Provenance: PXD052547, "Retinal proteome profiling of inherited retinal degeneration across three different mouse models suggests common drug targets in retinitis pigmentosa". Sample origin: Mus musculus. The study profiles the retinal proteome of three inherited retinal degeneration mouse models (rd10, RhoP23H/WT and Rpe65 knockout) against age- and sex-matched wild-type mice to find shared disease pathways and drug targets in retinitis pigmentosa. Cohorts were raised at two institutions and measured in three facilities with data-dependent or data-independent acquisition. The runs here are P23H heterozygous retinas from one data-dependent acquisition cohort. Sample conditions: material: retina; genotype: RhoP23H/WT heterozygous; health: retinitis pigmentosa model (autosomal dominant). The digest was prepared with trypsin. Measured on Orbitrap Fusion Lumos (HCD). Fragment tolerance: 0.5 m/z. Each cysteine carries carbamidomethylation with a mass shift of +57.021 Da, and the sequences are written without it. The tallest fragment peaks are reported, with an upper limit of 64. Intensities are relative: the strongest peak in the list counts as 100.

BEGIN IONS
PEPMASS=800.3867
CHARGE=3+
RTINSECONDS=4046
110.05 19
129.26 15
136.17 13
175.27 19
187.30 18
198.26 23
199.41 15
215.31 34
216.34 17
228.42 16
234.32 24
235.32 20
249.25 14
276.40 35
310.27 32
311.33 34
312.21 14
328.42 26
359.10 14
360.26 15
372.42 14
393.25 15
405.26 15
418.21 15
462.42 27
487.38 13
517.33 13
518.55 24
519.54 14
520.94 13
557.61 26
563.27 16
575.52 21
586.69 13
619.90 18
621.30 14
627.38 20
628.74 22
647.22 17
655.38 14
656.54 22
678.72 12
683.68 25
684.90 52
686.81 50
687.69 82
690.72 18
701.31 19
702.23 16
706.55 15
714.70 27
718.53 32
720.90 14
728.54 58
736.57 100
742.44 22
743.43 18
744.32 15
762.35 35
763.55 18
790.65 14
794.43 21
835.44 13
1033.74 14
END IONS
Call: no reliable match
Neutral mass: 2398.138 Da